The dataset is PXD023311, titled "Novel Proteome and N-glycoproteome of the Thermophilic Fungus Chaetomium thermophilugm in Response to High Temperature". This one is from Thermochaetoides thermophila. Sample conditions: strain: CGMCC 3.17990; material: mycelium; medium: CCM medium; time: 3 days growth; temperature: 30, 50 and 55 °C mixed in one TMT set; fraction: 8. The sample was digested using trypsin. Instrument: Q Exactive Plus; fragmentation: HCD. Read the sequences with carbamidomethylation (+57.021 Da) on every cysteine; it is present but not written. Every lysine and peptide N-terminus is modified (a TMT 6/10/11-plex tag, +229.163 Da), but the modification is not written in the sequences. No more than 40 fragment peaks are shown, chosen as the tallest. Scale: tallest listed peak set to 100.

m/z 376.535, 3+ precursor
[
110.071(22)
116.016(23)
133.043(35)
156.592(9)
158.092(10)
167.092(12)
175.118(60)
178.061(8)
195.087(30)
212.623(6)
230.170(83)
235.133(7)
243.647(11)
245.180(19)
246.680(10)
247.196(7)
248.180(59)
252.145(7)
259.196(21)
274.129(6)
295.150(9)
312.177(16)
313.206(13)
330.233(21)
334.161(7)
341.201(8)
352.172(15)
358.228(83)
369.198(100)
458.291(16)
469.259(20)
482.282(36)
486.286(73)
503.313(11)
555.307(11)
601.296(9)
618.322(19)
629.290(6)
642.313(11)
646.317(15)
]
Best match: QQCLGHR (0.99)
Bond coverage: 6 of 6
From protein: Proteasome subunit alpha type (CTHT_0028210, G0S7I0)
Residues: 79-85
Protein's organism: Chaetomium thermophilum
Residues the ladder does not order: none
Labelled peaks: y1 +R = 175.118, y2 +H = 312.177, y2(2+) = 156.592, y3 +G = 369.198, y4 +L = 482.282, y5 +C = 642.313, b1 +Q = 358.228, b2 +Q = 486.286, b3 +C = 646.317, y1-NH3 = 158.092, y2-NH3 = 295.150, y3-NH3 = 352.172, b2-NH3 = 469.259, b3-NH3 = 629.290, a1 = 330.233, a2 = 458.291, a3 = 618.322, internal GH-CO = 167.092, internal GH = 195.087, Imm-H = 110.071, Imm-C(cam) = 133.043, tag ion = 230.170